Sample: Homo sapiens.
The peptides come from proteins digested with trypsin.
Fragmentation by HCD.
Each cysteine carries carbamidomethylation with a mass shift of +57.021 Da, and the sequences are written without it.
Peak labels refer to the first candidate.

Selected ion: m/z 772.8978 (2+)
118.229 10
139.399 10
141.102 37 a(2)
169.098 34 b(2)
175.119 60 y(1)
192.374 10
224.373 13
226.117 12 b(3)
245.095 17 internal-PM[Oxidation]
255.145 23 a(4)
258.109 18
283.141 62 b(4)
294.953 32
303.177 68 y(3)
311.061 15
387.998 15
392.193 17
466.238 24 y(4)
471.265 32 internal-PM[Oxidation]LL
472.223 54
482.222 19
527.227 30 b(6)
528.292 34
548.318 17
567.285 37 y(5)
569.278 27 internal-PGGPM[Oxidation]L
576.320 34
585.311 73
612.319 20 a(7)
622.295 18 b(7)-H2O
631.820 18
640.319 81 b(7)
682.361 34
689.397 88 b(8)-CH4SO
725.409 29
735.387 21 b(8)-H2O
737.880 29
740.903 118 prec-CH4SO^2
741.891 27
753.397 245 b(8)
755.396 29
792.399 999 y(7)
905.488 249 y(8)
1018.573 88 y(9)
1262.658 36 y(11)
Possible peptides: {"APGGPM[Oxidation]LLPQTYGAR": "near certain"}
PTMs: oxidation on M6
Formula: C68H109N19O20S
Bonds covered: 10 of 14
Protein match: Spliceosome associated factor 3, U4/U6 recycling protein (SART3, Q15020)
Position in protein: 892-906
Observed mass: 1543.781 Da
Order not shown by the fragments: A1-P2, P5-M6, P9-Q10, G13-A14